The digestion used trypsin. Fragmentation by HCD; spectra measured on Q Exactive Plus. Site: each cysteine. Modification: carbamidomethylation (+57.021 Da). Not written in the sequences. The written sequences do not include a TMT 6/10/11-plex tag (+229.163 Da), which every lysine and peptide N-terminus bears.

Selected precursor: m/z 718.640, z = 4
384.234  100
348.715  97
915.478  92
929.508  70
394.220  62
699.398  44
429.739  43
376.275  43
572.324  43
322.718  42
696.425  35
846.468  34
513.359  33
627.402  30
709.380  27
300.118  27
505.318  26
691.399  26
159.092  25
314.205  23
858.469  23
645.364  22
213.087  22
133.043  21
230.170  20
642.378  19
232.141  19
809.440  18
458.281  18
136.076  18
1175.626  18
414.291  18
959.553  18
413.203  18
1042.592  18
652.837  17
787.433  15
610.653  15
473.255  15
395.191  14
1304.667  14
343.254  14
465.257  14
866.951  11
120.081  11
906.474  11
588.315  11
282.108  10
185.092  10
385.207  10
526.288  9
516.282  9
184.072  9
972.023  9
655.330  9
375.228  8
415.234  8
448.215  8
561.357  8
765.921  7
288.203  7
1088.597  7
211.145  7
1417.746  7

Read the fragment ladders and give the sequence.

Precursor neutral mass is 2870.531 Da (m/z 718.640, charge state 4+).

y-ion series, C-terminus onward, starting at 19.018 (water plus a proton):
y1 376.275: +357.257 = K(+229.16)
y2 505.318: +129.043 = E
y3 642.378: +137.060 = H
y4 699.398: +57.020 = G
y5 846.468: +147.070 = F
y6 959.553: +113.085 = L/I
y7 1088.597: +129.044 = E
y8 1175.626: +87.029 = S
y9 1304.667: +129.041 = E
y10 1417.746: +113.079 = L/I
Final y -> MH+: 1453.79 = an unread stretch

b series, read from the N-terminus, beginning at a proton (1.007):
b1 343.254: +342.247 = L/I with the terminal +229.16
b2 414.291: +71.037 = A
b3 513.359: +99.068 = V
b4 627.402: +114.043 = N
b5 787.433: +160.031 = C(+57.02)
b6 858.469: +71.036 = A
b7 929.508: +71.039 = A
b8 1042.592: +113.084 = L/I

b 1042.592 plus y 1417.746 differs from the neutral mass plus two protons by 412.21 = an unread stretch

These singly charged ions give only part of the sequence: LAVNCAAL[412.21 Da]LESELFGHEK. L stands for leucine or isoleucine, which have the same mass.

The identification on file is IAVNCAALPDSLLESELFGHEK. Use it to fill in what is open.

412.21 = PDSL (calculated 412.196)
Its calculated mass is 2870.525 Da, and the precursor gives 2870.531.

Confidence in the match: 0.99
Peaks accounted for: 915.478 is y14++; 929.508 is b7; 699.398 is y4; 376.275 is y1; 846.468 is y5; 513.359 is b3; 627.402 is b4; 709.380 is y10++; 300.118 is internal PDS; 505.318 is y2; 314.205 is internal SLL; 858.469 is b6; 213.087 is internal PD; 133.043 is imm(C(cam)); 230.170 is intact tag; 642.378 is y3; 809.440 is y12++; 1175.626 is y8; 414.291 is b2; 959.553 is y6; 413.203 is internal LPDS; 1042.592 is b8; 652.837 is y9++; 787.433 is b5; 610.653 is y14+++; 473.255 is y10+++; 1304.667 is y9; 343.254 is b1; 866.951 is y13++; 120.081 is imm(F); 906.474 is y14-H2O++; 588.315 is y8++; 282.108 is internal PDS-H2O; 185.092 is internal PD-CO; 526.288 is internal PDSLL; 972.023 is y15++; 655.330 is internal PDSLLE; 765.921 is y11++; 1088.597 is y7; 211.145 is internal LP; 1417.746 is y10